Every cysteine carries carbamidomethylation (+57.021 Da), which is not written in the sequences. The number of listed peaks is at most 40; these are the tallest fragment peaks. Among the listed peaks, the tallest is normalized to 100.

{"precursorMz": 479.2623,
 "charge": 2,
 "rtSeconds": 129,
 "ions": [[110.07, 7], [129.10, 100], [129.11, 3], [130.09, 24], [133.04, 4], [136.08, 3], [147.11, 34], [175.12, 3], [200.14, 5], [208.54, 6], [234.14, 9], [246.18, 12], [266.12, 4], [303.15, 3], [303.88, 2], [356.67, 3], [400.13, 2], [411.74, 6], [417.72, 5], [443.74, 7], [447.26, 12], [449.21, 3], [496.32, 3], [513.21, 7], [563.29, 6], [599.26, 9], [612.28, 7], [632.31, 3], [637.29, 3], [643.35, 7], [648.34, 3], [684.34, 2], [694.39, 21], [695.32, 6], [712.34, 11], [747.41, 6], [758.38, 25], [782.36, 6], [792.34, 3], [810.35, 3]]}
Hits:
* AKDM[Oxidation]HLVK	very high
Mods: oxidation on M4; Calculated mass: 956.5113 Da; Cleavages seen: 7 of 7; Source protein: Rab3 GTPase-activating protein non-catalytic subunit (RAB3GAP2, Q9H2M9); Measured neutral mass: 956.510 Da; Stretches of unproven order: none
Marked peaks: 129.10 y1-18, 147.11 y1, 758.38 y6, 130.09 y1-17, 694.39 y6-64, 246.18 y2, 447.26 parent-64^2+, 712.34 b6, 599.26 b5, 443.74 y7^2+, 110.07 immonium H, 513.21 int(DM[Oxidation]HL), 643.35 y5, 747.41 b7-64, 411.74 y7-64^2+, 200.14 b2, 648.34 b6-64, 356.67 b6^2+, 496.32 y4, 684.34 a6, 400.13 int(DM[Oxidation]H)

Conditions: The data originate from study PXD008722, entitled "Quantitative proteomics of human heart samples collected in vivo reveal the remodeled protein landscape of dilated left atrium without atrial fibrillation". The sample derives from Homo sapiens. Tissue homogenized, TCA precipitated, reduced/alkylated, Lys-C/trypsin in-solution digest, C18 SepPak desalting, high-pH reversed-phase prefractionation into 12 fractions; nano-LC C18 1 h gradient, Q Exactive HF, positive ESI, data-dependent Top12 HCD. Protease: trypsin. The fragmentation method was HCD.